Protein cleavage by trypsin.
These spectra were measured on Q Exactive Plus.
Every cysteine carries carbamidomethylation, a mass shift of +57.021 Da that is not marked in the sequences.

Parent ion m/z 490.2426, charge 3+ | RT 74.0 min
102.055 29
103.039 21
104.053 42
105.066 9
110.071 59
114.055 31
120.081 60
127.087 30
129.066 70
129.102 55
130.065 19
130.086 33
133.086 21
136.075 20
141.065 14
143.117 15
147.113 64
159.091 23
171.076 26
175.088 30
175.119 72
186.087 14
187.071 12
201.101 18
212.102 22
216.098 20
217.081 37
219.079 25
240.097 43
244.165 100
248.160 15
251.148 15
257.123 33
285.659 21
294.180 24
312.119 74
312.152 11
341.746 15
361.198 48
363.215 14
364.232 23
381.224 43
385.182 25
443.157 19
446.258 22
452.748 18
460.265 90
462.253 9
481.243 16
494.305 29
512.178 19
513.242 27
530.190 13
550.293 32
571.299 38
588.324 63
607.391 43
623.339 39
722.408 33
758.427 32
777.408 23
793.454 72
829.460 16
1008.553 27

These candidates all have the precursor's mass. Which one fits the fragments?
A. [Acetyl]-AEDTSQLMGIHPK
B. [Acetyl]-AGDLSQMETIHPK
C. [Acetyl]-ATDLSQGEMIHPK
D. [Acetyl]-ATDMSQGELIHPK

Choose D, [Acetyl]-ATDMSQGELIHPK.

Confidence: very high, 99%
Explained peaks:
102.055: immonium E
104.053: immonium M
110.071: immonium H
114.055: b1
129.102: y1-H2O
130.086: y1-NH3
147.113: y1
244.165: y2
312.119: b3-H2O
363.215: y3-H2O
364.232: int(LIH)
381.224: y3
443.157: b4-H2O
452.748: y8-NH3++
494.305: y4
530.190: b5-H2O
607.391: y5
793.454: y7
1008.553: y9